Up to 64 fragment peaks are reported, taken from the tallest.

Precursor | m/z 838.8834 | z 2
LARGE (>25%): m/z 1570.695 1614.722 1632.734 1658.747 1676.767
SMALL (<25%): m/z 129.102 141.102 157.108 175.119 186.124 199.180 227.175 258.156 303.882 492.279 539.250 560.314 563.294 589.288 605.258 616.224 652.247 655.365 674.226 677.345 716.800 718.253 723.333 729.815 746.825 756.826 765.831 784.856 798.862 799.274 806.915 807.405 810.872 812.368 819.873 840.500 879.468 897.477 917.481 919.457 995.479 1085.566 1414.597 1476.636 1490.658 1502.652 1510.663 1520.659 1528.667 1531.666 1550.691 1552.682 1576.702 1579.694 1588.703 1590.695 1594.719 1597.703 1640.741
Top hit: no reliable match
Measured neutral mass: 1675.752 Da

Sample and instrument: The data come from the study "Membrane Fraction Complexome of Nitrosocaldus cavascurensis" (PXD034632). Material from Candidatus Nitrosocaldus cavascurensis was analysed. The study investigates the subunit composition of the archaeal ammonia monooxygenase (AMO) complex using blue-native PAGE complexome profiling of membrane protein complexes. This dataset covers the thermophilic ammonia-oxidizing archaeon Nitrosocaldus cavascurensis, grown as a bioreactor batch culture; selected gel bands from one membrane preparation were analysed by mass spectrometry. Digestion was done with trypsin. The instrument in this experiment was Q Exactive HF. The software merged each recognised isotope cluster into one peak at charge 1.